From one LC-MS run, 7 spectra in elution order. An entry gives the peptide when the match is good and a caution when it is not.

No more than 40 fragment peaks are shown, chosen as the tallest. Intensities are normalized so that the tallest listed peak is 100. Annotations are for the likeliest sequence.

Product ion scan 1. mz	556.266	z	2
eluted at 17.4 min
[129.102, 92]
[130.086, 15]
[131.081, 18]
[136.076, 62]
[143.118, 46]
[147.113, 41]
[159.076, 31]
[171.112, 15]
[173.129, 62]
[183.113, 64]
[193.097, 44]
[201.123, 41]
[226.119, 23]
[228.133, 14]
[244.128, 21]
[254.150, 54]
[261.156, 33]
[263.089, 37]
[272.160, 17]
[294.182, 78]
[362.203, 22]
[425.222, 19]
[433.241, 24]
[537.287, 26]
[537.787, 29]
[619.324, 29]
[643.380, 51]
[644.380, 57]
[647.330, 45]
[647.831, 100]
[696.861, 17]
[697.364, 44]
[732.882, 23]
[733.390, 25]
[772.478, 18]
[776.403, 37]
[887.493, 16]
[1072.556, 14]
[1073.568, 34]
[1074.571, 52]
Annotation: no assignments
Interpretation: no reliable match
Several fragments fit a peptide of similar m/z: LSAVGYGEDKPIATNK (3+, m/z 554.96): y(1) 147.113, b(2) 201.123, y(2) 261.156, b(3) 272.160, y(3) 362.203, y(4) 433.241, y(6) 643.380, y(10) 1072.556

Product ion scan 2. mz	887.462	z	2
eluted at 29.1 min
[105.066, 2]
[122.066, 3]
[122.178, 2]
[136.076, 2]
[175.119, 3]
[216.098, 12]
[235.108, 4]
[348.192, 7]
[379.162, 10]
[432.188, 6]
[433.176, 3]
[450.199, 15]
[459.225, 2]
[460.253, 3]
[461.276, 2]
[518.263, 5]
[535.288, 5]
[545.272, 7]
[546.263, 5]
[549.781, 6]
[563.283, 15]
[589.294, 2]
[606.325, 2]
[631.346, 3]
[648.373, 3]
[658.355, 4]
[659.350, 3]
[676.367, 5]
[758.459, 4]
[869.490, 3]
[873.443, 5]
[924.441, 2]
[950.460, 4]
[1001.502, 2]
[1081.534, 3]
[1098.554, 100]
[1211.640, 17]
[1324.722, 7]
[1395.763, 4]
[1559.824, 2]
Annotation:
563.283: y(5)
676.367: y(6)
1098.554: b(10)
549.781: b(10)^2+
1211.640: b(11)
606.325: b(11)^2+
546.263: y(5)-17
659.350: y(6)-17
873.443: y(8)-17
1081.534: b(10)-17
136.076: Imm-Y
Interpretation: LSVDPDTRDVLPYQVG
P(correct): 40%
Runners-up: other (60%)

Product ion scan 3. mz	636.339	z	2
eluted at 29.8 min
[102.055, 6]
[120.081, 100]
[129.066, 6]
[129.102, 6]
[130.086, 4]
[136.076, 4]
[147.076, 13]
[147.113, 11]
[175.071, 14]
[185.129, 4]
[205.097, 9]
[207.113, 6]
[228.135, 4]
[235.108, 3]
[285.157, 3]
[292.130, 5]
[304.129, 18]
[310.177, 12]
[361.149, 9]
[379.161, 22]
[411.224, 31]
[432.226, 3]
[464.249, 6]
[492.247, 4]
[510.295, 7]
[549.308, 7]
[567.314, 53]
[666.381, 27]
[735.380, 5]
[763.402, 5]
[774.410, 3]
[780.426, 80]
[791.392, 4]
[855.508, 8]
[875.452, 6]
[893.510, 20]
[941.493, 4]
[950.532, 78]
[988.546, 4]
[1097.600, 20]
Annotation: no assignments
Interpretation: unassigned

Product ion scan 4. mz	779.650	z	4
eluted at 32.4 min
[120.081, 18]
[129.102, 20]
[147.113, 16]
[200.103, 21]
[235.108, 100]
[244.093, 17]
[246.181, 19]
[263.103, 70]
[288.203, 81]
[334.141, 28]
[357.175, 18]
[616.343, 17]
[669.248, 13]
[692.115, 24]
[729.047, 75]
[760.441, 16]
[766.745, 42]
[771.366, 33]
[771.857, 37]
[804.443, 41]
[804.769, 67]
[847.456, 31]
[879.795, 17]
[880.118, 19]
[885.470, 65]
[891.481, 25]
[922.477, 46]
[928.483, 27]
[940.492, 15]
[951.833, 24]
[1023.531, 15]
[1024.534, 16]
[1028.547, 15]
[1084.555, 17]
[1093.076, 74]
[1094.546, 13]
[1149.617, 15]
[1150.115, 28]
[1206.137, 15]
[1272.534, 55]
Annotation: no assignments
Interpretation: unidentified

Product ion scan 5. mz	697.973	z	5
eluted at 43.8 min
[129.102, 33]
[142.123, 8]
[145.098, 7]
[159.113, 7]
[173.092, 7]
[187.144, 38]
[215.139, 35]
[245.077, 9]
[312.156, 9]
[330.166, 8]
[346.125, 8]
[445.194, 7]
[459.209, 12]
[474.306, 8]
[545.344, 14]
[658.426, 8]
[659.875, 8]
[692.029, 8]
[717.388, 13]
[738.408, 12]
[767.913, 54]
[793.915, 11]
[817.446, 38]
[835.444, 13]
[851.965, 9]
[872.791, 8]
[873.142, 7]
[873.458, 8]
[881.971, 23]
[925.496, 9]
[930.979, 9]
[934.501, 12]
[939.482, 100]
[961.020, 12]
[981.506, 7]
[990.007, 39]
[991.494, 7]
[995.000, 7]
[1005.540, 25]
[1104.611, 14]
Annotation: no assignments
Interpretation: unknown

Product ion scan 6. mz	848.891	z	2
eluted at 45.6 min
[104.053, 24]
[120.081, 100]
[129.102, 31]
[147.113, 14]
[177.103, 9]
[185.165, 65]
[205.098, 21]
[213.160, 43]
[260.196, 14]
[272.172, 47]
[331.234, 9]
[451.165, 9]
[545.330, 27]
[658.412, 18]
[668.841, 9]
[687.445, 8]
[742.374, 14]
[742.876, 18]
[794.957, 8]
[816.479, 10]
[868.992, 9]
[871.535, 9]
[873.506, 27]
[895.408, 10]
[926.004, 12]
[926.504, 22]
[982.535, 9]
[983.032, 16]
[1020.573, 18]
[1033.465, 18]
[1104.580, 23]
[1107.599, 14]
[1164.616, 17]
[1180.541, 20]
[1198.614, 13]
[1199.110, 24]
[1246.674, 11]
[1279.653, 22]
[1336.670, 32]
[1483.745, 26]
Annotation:
272.172: y(2)
1033.465: y(9)
1180.541: y(10)
129.102: a(2)
104.053: Imm-M
120.081: Imm-F
Interpretation: VGSSWFTDLMEGDPR
P(correct): 60%
Runners-up: other (40%)

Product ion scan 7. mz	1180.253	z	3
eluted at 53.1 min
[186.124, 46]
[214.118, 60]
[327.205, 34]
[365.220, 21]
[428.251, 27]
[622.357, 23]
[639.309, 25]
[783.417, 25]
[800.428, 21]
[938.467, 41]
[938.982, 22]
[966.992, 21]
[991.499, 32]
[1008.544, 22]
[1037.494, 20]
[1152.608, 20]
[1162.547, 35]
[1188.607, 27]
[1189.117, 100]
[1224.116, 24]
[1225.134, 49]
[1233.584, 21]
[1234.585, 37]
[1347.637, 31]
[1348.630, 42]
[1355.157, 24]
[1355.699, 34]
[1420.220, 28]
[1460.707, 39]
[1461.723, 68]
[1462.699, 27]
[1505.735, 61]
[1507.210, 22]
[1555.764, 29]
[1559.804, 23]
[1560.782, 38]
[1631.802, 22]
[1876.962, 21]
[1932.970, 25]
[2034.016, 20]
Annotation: no assignments
Interpretation: unknown
Several fragments fit a peptide of similar m/z: NVITGPFAVLNADDFYGSLAFK (2+, m/z 1180.10): b(2) 214.118, b(3) 327.205, y(3) 365.220, b(4) 428.251, y(6) 622.357, b(8) 800.428, y(10) 1162.547, y(11) 1233.584, y(13) 1460.707

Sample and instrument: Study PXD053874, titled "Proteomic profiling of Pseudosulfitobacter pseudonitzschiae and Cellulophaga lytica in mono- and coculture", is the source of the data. The study's record names Cellulophaga lytica and Pseudosulfitobacter pseudonitzschiae. Conditions of this sample: material: cells from agar colonies; medium: RMAR agar (1.2% agar). The sample was digested using trypsin. Peptides were fragmented with HCD and the spectra were recorded on Orbitrap Exploris 480.